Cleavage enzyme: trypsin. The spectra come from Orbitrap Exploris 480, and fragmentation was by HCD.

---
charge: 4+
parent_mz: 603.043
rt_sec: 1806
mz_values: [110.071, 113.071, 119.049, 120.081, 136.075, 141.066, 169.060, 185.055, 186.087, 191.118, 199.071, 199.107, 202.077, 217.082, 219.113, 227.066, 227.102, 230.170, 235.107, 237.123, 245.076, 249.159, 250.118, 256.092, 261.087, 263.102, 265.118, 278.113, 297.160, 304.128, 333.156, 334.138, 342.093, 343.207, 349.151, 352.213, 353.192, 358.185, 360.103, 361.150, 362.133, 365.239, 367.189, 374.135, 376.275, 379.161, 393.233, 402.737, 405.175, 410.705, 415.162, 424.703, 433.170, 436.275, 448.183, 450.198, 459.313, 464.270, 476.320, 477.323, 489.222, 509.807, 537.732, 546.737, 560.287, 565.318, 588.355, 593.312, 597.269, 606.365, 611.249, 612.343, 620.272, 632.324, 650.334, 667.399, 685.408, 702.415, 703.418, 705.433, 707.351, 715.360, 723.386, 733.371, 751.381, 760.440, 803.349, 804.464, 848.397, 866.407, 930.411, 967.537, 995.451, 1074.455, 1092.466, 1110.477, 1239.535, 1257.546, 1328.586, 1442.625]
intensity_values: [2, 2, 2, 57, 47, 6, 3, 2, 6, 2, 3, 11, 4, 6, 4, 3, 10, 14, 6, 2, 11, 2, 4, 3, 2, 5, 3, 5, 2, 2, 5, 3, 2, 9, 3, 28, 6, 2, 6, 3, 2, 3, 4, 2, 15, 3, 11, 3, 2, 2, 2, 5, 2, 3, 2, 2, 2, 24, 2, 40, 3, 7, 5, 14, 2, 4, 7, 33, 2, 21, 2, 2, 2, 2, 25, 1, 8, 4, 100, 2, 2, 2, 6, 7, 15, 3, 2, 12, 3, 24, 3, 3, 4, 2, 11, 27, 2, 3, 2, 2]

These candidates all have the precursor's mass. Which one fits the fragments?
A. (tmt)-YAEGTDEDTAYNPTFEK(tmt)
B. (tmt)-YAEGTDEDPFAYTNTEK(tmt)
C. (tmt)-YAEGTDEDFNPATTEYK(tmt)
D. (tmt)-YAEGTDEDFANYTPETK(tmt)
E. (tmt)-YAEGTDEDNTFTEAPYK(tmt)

Option D, (tmt)-YAEGTDEDFANYTPETK(tmt). The b and y ion matches total 9 for A, 10 for B, 10 for C, 19 for D and 9 for E.

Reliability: 99%
Annotation:
m/z 376.275: y1
m/z 477.323: y2
m/z 606.365: y3
m/z 703.418: y4
m/z 352.213: y4²⁺
m/z 804.464: y5
m/z 402.737: y5²⁺
m/z 967.537: y6
m/z 393.233: b1
m/z 464.270: b2
m/z 593.312: b3
m/z 650.334: b4
m/z 751.381: b5
m/z 866.407: b6
m/z 995.451: b7
m/z 1110.477: b8
m/z 1257.546: b9
m/z 1328.586: b10
m/z 1442.625: b11
m/z 459.313: y2-H2O
m/z 588.355: y3-H2O
m/z 685.408: y4-H2O
m/z 343.207: y4-H2O²⁺
m/z 632.324: b4-H2O
m/z 733.371: b5-H2O
m/z 848.397: b6-H2O
m/z 1092.466: b8-H2O
m/z 1239.535: b9-H2O
m/z 365.239: a1
m/z 436.275: a2
m/z 565.318: a3
m/z 723.386: a5
m/z 186.087: int AN
m/z 191.118: int FA-CO
m/z 199.071: int TD-H2O
m/z 199.107: int TP
m/z 217.082: int TD
m/z 219.113: int FA
m/z 227.066: int DE-H2O
m/z 227.102: int PE
m/z 235.107: int DF-CO
m/z 237.123: int YT-CO
m/z 245.076: int DE
m/z 250.118: int NY-CO
m/z 263.102: int DF
m/z 265.118: int YT
m/z 278.113: int NY
m/z 333.156: int FAN
m/z 334.138: int DFA
m/z 342.093: int DED-H2O
m/z 349.151: int ANY
m/z 360.103: int DED
m/z 361.150: int NYT-H2O
m/z 379.161: int NYT
m/z 448.183: int DFAN
m/z 450.198: int ANYT
m/z 120.081: Imm-F
m/z 136.075: Imm-Y
m/z 230.170: intact tag